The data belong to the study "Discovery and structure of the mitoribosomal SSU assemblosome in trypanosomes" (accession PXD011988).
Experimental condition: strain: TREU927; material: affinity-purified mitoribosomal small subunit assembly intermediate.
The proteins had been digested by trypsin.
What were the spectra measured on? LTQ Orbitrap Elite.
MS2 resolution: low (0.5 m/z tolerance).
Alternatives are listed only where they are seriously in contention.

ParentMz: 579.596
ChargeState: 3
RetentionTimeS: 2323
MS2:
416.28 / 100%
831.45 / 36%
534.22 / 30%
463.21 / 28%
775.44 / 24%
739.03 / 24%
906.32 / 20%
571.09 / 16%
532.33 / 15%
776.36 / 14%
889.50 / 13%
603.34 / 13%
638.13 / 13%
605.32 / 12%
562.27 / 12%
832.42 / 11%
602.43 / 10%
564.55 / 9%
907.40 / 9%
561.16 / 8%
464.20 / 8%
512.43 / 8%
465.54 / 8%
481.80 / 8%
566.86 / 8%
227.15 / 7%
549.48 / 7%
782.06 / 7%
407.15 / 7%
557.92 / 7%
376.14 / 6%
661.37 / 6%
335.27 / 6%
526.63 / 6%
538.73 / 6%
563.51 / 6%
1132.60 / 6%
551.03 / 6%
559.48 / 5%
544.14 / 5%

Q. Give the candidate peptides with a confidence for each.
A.
1. LFDGVENMPEAAQC(cam)R: 99%

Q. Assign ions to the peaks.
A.
* 335.27 = y2
* 376.14 = b3
* 407.15 = y7-H2O^2
* 416.28 = y7^2
* 463.21 = y3
* 464.20 = y3+i
* 481.80 = y8^2
* 532.33 = b5
* 534.22 = y4
* 538.73 = y9^2
* 557.92 = b10-H2O^2
* 566.86 = b10^2
* 602.43 = b11^2
* 603.34 = y10^2
* 605.32 = y5
* 638.13 = b12^2
* 661.37 = b6
* 739.03 = y13^2
* 775.44 = b7
* 776.36 = b7+i
* 782.06 = b14^2
* 831.45 = y7
* 832.42 = y7+i
* 906.32 = b8
* 907.40 = b8+i
* 1132.60 = b10

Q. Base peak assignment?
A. m/z 416.28 represents y7^2, namely the last 7 residues (PEAAQCR), charge 2+.

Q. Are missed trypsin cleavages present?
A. Zero missed sites.

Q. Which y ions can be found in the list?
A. y2, y3, y4, y5, y7, y8, y9, y10 and y13.

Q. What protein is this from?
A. Kinteoplast poly(A) polymerase complex 1 subunit (Tb11.01.7510, Q381K1), residues 488 to 502.